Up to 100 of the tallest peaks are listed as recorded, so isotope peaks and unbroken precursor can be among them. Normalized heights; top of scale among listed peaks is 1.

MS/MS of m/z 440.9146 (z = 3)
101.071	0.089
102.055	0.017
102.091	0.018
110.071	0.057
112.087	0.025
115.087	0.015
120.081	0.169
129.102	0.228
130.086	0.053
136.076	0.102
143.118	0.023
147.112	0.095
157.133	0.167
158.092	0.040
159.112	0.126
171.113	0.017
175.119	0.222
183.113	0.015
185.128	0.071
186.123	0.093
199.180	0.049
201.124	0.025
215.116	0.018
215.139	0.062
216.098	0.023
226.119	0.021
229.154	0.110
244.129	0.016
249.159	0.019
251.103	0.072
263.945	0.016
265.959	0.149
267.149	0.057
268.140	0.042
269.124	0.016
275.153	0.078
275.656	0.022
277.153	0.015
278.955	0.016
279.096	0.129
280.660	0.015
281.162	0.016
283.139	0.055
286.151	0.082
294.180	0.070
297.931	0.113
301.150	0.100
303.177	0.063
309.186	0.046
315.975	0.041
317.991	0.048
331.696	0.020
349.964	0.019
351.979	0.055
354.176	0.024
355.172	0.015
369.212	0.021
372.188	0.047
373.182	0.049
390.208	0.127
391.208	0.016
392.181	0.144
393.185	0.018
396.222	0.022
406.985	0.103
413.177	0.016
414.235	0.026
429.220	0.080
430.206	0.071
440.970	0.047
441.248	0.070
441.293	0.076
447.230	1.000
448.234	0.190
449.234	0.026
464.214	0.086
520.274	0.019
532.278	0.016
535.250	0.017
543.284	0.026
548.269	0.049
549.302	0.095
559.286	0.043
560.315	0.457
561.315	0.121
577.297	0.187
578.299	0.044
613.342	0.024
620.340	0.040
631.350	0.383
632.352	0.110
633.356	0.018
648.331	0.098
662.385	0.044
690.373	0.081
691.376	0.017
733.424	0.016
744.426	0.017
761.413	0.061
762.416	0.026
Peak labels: y1 at 175.119, y2 at 303.177, y3 at 390.208, y4 at 447.230, y5 at 560.315, y5^2+ at 280.660, y6 at 631.350, b2 at 186.123, b3 at 301.150, b4 at 464.214, b5 at 577.297, b7 at 761.413, y1-NH3 at 158.092, y2-NH3 at 286.151, y3-NH3 at 373.182, y4-H2O at 429.220, y4-NH3 at 430.206, y4-H2O^2+ at 215.116, y5-NH3 at 543.284, y6-H2O at 613.342, b3-H2O at 283.139, b5-H2O at 559.286, a5 at 549.302, a7 at 733.424, internal-LG-CO at 143.118, internal-IA-CO at 157.133, internal-LG at 171.113, internal-IA at 185.128, internal-SQ at 216.098, internal-KD at 244.129, internal-YL-CO at 249.159, internal-DY-CO at 251.103, internal-YL at 277.153, internal-DY at 279.096, internal-DYL at 392.181, internal-KDYL at 520.274, immonium Q at 101.071, immonium R-NH3 at 112.087, immonium Y at 136.076, y3 isotope at 391.208, internal-DYL isotope at 393.185, y4 isotope at 448.234, y4 2nd isotope at 449.234, y5 isotope at 561.315, b5 isotope at 578.299, y6 isotope at 632.352, y6 2nd isotope at 633.356, b7 isotope at 762.416
Proposed sequence: GKDYLIALGSQR
Probability: 99%
Chemical formula: C58H97N17O18
Calculated mass: 1319.7197 Da
Explained intensity: 64%
Precursor neutral mass: 1319.722 Da

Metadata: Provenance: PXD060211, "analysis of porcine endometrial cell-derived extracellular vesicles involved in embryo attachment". Organism: Sus scrofa domesticus. Recorded for this sample: strain: primary endometrial cells; material: extracellular vesicles from cell culture medium; medium: DMEM without fetal bovine serum. Digestion enzyme: trypsin. Which instrument? Q Exactive.